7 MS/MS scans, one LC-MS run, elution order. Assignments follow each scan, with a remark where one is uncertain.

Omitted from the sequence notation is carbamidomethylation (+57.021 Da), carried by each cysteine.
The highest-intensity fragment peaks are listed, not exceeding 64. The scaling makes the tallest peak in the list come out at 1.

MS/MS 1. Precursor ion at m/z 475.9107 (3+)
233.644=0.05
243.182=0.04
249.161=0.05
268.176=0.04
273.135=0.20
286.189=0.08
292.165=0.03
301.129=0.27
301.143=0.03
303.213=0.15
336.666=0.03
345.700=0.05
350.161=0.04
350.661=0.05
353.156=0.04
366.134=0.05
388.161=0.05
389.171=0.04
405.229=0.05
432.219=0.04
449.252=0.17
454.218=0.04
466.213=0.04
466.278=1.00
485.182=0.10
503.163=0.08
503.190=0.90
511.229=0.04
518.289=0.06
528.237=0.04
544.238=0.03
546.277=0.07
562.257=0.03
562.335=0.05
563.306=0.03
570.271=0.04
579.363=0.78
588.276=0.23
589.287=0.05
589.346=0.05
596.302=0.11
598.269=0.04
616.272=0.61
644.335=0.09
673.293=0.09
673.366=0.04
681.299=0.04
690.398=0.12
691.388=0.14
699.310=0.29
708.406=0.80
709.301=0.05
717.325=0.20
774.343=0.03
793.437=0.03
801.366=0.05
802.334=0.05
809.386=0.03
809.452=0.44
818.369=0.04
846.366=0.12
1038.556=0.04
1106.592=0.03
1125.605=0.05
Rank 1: NDAAKM(+15.99)AEIYRK
Posterior probability: 60%
Assignments:
233.644=0.05 [y3^2+]
243.182=0.04 [unknown]
249.161=0.05 [unknown]
268.176=0.04 [unknown]
273.135=0.20 [unknown]
286.189=0.08 [y2-17]
292.165=0.03 [unknown]
301.129=0.27 [unknown]
301.143=0.03 [unknown]
303.213=0.15 [y2]
336.666=0.03 [unknown]
345.700=0.05 [y5-18^2+]
350.161=0.04 [unknown]
350.661=0.05 [b7-18^2+]
353.156=0.04 [unknown]
366.134=0.05 [unknown]
388.161=0.05 [unknown]
389.171=0.04 [unknown]
405.229=0.05 [unknown]
432.219=0.04 [unknown]
449.252=0.17 [y3-17]
454.218=0.04 [unknown]
466.213=0.04 [unknown]
466.278=1.00 [y3]
485.182=0.10 [unknown]
503.163=0.08 [unknown]
503.190=0.90 [unknown]
511.229=0.04 [unknown]
518.289=0.06 [unknown]
528.237=0.04 [unknown]
544.238=0.03 [unknown]
546.277=0.07 [unknown]
562.257=0.03 [b10^2+]
562.335=0.05 [y4-17]
563.306=0.03 [y9^2+]
570.271=0.04 [unknown]
579.363=0.78 [y4]
588.276=0.23 [unknown]
589.287=0.05 [unknown]
589.346=0.05 [unknown]
596.302=0.11 [unknown]
598.269=0.04 [unknown]
616.272=0.61 [unknown]
644.335=0.09 [unknown]
673.293=0.09 [unknown]
673.366=0.04 [unknown]
681.299=0.04 [unknown]
690.398=0.12 [y5-18]
691.388=0.14 [y5-17]
699.310=0.29 [unknown]
708.406=0.80 [y5]
709.301=0.05 [unknown]
717.325=0.20 [unknown]
774.343=0.03 [unknown]
793.437=0.03 [unknown]
801.366=0.05 [unknown]
802.334=0.05 [unknown]
809.386=0.03 [unknown]
809.452=0.44 [unknown]
818.369=0.04 [unknown]
846.366=0.12 [unknown]
1038.556=0.04 [unknown]
1106.592=0.03 [unknown]
1125.605=0.05 [y9]

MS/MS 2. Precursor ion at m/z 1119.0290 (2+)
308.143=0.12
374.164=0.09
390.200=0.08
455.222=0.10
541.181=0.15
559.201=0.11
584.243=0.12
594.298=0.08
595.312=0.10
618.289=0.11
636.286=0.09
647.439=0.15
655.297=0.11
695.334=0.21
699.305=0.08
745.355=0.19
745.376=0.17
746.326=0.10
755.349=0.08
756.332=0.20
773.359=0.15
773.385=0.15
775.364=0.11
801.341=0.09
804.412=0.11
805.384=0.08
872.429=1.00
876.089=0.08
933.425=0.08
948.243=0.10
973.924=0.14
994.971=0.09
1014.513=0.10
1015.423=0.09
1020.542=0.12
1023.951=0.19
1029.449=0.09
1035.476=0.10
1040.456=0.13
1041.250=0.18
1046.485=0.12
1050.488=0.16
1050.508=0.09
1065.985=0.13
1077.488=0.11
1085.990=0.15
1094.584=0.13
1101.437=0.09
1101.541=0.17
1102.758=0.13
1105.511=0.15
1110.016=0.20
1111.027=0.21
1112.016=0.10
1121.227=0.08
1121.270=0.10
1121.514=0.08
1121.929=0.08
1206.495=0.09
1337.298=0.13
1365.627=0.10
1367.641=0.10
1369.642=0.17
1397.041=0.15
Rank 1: unidentified

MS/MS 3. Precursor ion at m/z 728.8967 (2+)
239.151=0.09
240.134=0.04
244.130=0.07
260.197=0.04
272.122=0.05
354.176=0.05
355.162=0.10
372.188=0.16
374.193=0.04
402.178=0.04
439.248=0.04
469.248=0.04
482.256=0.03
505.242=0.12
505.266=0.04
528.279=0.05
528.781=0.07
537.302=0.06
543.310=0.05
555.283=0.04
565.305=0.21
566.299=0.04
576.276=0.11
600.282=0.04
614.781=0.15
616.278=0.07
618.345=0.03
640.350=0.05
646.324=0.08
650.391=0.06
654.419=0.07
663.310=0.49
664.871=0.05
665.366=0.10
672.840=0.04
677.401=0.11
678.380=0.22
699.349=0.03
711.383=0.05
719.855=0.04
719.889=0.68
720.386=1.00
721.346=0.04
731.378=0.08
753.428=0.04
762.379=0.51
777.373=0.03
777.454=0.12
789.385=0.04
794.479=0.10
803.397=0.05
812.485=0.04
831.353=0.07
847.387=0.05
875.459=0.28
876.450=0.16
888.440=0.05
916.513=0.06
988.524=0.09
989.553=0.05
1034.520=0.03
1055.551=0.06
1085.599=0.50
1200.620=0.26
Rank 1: no reliable match

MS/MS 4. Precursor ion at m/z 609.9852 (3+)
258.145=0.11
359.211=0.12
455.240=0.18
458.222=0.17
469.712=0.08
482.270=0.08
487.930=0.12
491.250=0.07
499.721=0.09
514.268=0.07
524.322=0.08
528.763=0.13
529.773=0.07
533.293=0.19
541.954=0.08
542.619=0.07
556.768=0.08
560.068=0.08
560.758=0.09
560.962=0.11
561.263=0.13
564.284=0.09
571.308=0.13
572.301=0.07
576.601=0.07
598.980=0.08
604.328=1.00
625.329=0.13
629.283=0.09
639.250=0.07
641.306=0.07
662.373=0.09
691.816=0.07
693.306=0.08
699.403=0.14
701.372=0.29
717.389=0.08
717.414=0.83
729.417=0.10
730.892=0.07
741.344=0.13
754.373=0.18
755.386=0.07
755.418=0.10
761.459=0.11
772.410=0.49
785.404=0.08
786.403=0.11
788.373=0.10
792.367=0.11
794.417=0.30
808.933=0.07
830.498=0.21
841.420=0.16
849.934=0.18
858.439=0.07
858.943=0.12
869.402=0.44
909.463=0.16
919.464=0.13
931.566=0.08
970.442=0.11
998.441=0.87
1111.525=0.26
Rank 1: FGYHSTILHAFELHR
Posterior probability: 85%
Modified residues: none
Residues the ladder does not order: S5-T6, F11-R15
Assignments:
258.145=0.11 [unknown]
359.211=0.12 [unknown]
455.240=0.18 [y7^2+]
458.222=0.17 [unknown]
469.712=0.08 [unknown]
482.270=0.08 [unknown]
487.930=0.12 [unknown]
491.250=0.07 [unknown]
499.721=0.09 [unknown]
514.268=0.07 [unknown]
524.322=0.08 [unknown]
528.763=0.13 [b9^2+]
529.773=0.07 [unknown]
533.293=0.19 [unknown]
541.954=0.08 [y13^3+]
542.619=0.07 [unknown]
556.768=0.08 [unknown]
560.068=0.08 [unknown]
560.758=0.09 [unknown]
560.962=0.11 [y14^3+]
561.263=0.13 [unknown]
564.284=0.09 [b10^2+]
571.308=0.13 [unknown]
572.301=0.07 [unknown]
576.601=0.07 [unknown]
598.980=0.08 [unknown]
604.328=1.00 [unknown]
625.329=0.13 [unknown]
629.283=0.09 [unknown]
639.250=0.07 [unknown]
641.306=0.07 [unknown]
662.373=0.09 [y11^2+]
691.816=0.07 [unknown]
693.306=0.08 [b6]
699.403=0.14 [unknown]
701.372=0.29 [y5]
717.389=0.08 [unknown]
717.414=0.83 [unknown]
729.417=0.10 [unknown]
730.892=0.07 [y12^2+]
741.344=0.13 [unknown]
754.373=0.18 [unknown]
755.386=0.07 [y6-17]
755.418=0.10 [unknown]
761.459=0.11 [unknown]
772.410=0.49 [y6]
785.404=0.08 [unknown]
786.403=0.11 [unknown]
788.373=0.10 [b7-18]
792.367=0.11 [unknown]
794.417=0.30 [unknown]
808.933=0.07 [unknown]
830.498=0.21 [unknown]
841.420=0.16 [unknown]
849.934=0.18 [unknown]
858.439=0.07 [unknown]
858.943=0.12 [unknown]
869.402=0.44 [unknown]
909.463=0.16 [y7]
919.464=0.13 [b8]
931.566=0.08 [unknown]
970.442=0.11 [unknown]
998.441=0.87 [unknown]
1111.525=0.26 [unknown]

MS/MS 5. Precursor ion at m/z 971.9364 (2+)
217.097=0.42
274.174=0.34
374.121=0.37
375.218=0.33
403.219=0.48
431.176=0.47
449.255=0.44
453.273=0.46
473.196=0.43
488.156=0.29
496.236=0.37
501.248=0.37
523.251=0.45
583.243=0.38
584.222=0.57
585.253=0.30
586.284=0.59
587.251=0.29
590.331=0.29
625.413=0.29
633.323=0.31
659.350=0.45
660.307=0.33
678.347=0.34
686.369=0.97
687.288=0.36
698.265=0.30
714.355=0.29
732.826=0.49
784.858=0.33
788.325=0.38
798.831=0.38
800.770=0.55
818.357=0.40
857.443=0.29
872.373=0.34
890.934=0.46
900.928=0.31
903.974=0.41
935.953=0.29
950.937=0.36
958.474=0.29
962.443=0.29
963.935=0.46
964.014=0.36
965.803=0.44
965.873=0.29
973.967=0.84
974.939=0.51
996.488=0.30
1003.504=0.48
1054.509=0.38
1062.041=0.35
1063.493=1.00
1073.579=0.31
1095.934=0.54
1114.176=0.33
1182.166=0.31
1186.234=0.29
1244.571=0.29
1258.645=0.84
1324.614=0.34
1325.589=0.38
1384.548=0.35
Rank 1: SIDDTSNFDDFPDVDLK
Posterior probability: 65%
Assignments:
217.097=0.42 [unknown]
274.174=0.34 [unknown]
374.121=0.37 [unknown]
375.218=0.33 [y3]
403.219=0.48 [unknown]
431.176=0.47 [b4]
449.255=0.44 [unknown]
453.273=0.46 [unknown]
473.196=0.43 [unknown]
488.156=0.29 [unknown]
496.236=0.37 [unknown]
501.248=0.37 [unknown]
523.251=0.45 [y9-18^2+]
583.243=0.38 [unknown]
584.222=0.57 [unknown]
585.253=0.30 [unknown]
586.284=0.59 [unknown]
587.251=0.29 [unknown]
590.331=0.29 [unknown]
625.413=0.29 [unknown]
633.323=0.31 [unknown]
659.350=0.45 [unknown]
660.307=0.33 [unknown]
678.347=0.34 [unknown]
686.369=0.97 [y6]
687.288=0.36 [unknown]
698.265=0.30 [unknown]
714.355=0.29 [unknown]
732.826=0.49 [unknown]
784.858=0.33 [unknown]
788.325=0.38 [unknown]
798.831=0.38 [unknown]
800.770=0.55 [unknown]
818.357=0.40 [unknown]
857.443=0.29 [unknown]
872.373=0.34 [unknown]
890.934=0.46 [unknown]
900.928=0.31 [unknown]
903.974=0.41 [unknown]
935.953=0.29 [unknown]
950.937=0.36 [unknown]
958.474=0.29 [unknown]
962.443=0.29 [unknown]
963.935=0.46 [unknown]
964.014=0.36 [unknown]
965.803=0.44 [unknown]
965.873=0.29 [unknown]
973.967=0.84 [unknown]
974.939=0.51 [unknown]
996.488=0.30 [unknown]
1003.504=0.48 [unknown]
1054.509=0.38 [unknown]
1062.041=0.35 [unknown]
1063.493=1.00 [y9]
1073.579=0.31 [unknown]
1095.934=0.54 [unknown]
1114.176=0.33 [unknown]
1182.166=0.31 [unknown]
1186.234=0.29 [unknown]
1244.571=0.29 [unknown]
1258.645=0.84 [unknown]
1324.614=0.34 [y11]
1325.589=0.38 [unknown]
1384.548=0.35 [unknown]

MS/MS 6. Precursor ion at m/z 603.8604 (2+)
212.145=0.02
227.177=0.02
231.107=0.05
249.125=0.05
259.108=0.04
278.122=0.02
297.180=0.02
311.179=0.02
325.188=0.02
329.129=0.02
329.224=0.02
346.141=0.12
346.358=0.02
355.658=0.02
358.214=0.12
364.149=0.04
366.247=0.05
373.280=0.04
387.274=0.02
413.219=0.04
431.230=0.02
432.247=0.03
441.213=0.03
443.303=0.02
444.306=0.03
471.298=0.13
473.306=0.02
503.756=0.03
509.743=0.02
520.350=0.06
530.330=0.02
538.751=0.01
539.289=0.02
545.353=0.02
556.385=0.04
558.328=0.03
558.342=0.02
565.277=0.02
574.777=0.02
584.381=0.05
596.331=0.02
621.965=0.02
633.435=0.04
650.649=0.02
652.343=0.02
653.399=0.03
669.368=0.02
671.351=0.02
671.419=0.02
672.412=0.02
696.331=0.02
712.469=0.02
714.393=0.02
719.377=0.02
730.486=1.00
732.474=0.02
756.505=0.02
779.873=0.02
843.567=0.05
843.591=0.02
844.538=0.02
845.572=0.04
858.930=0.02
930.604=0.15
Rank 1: EFSIPLFILK
Posterior probability: 95%
Modified residues: none
Residues the ladder does not order: E1-F2, I8-K10
Assignments:
212.145=0.02 [unknown]
227.177=0.02 [int IL]
231.107=0.05 [unknown]
249.125=0.05 [a2]
259.108=0.04 [b2-18]
278.122=0.02 [unknown]
297.180=0.02 [unknown]
311.179=0.02 [unknown]
325.188=0.02 [unknown]
329.129=0.02 [unknown]
329.224=0.02 [unknown]
346.141=0.12 [b3-18]
346.358=0.02 [unknown]
355.658=0.02 [unknown]
358.214=0.12 [int PLF]
364.149=0.04 [b3]
366.247=0.05 [unknown]
373.280=0.04 [y3]
387.274=0.02 [unknown]
413.219=0.04 [unknown]
431.230=0.02 [unknown]
432.247=0.03 [unknown]
441.213=0.03 [unknown]
443.303=0.02 [unknown]
444.306=0.03 [unknown]
471.298=0.13 [int IPLF]
473.306=0.02 [unknown]
503.756=0.03 [unknown]
509.743=0.02 [unknown]
520.350=0.06 [y4]
530.330=0.02 [y9-18^2+]
538.751=0.01 [unknown]
539.289=0.02 [unknown]
545.353=0.02 [unknown]
556.385=0.04 [unknown]
558.328=0.03 [unknown]
558.342=0.02 [unknown]
565.277=0.02 [unknown]
574.777=0.02 [unknown]
584.381=0.05 [int PLFIL]
596.331=0.02 [unknown]
621.965=0.02 [unknown]
633.435=0.04 [y5]
650.649=0.02 [unknown]
652.343=0.02 [unknown]
653.399=0.03 [unknown]
669.368=0.02 [b6-18]
671.351=0.02 [unknown]
671.419=0.02 [unknown]
672.412=0.02 [unknown]
696.331=0.02 [unknown]
712.469=0.02 [unknown]
714.393=0.02 [unknown]
719.377=0.02 [unknown]
730.486=1.00 [y6]
732.474=0.02 [unknown]
756.505=0.02 [unknown]
779.873=0.02 [unknown]
843.567=0.05 [y7]
843.591=0.02 [unknown]
844.538=0.02 [unknown]
845.572=0.04 [unknown]
858.930=0.02 [unknown]
930.604=0.15 [y8]

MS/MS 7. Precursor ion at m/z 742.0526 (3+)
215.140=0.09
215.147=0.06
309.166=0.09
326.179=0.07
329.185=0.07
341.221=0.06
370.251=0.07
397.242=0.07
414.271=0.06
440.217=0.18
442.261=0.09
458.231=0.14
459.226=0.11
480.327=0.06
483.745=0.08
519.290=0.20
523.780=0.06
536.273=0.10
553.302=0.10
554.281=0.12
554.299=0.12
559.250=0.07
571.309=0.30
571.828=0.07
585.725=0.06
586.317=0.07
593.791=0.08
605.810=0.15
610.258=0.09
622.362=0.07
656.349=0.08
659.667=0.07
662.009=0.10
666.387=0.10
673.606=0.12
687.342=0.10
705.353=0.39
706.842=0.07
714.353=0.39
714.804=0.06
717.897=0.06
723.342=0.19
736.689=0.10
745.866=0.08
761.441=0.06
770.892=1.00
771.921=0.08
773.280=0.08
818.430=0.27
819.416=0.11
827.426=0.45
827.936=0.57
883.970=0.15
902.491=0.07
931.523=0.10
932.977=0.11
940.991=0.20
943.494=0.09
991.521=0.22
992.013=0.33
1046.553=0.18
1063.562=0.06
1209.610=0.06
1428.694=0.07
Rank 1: ELTNLLSAM(+15.99)YERAGIRDQK
Posterior probability: 90%
Modified residues: oxidation on M9
Residues the ladder does not order: E1-L2, S7-K19
Assignments:
215.140=0.09 [a2]
215.147=0.06 [unknown]
309.166=0.09 [unknown]
326.179=0.07 [b3-18]
329.185=0.07 [int LTN]
341.221=0.06 [int NLL]
370.251=0.07 [unknown]
397.242=0.07 [unknown]
414.271=0.06 [unknown]
440.217=0.18 [b4-18]
442.261=0.09 [unknown]
458.231=0.14 [b4]
459.226=0.11 [unknown]
480.327=0.06 [unknown]
483.745=0.08 [unknown]
519.290=0.20 [unknown]
523.780=0.06 [unknown]
536.273=0.10 [unknown]
553.302=0.10 [b5-18]
554.281=0.12 [b5-17]
554.299=0.12 [unknown]
559.250=0.07 [unknown]
571.309=0.30 [b5]
571.828=0.07 [unknown]
585.725=0.06 [unknown]
586.317=0.07 [unknown]
593.791=0.08 [unknown]
605.810=0.15 [unknown]
610.258=0.09 [unknown]
622.362=0.07 [unknown]
656.349=0.08 [unknown]
659.667=0.07 [unknown]
662.009=0.10 [unknown]
666.387=0.10 [b6-18]
673.606=0.12 [unknown]
687.342=0.10 [unknown]
705.353=0.39 [unknown]
706.842=0.07 [unknown]
714.353=0.39 [unknown]
714.804=0.06 [unknown]
717.897=0.06 [unknown]
723.342=0.19 [unknown]
736.689=0.10 [unknown]
745.866=0.08 [b13-18^2+]
761.441=0.06 [unknown]
770.892=1.00 [y13^2+]
771.921=0.08 [unknown]
773.280=0.08 [unknown]
818.430=0.27 [y14-18^2+]
819.416=0.11 [unknown]
827.426=0.45 [y14^2+]
827.936=0.57 [unknown]
883.970=0.15 [y15^2+]
902.491=0.07 [unknown]
931.523=0.10 [unknown]
932.977=0.11 [unknown]
940.991=0.20 [y16^2+]
943.494=0.09 [unknown]
991.521=0.22 [y17^2+]
992.013=0.33 [unknown]
1046.553=0.18 [unknown]
1063.562=0.06 [unknown]
1209.610=0.06 [unknown]
1428.694=0.07 [unknown]

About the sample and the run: The sample was sourced from Adineta vaga. Sample details: material: whole animal soluble protein extract. The peptides come from proteins digested with trypsin. Instrument of acquisition: timsTOF Pro.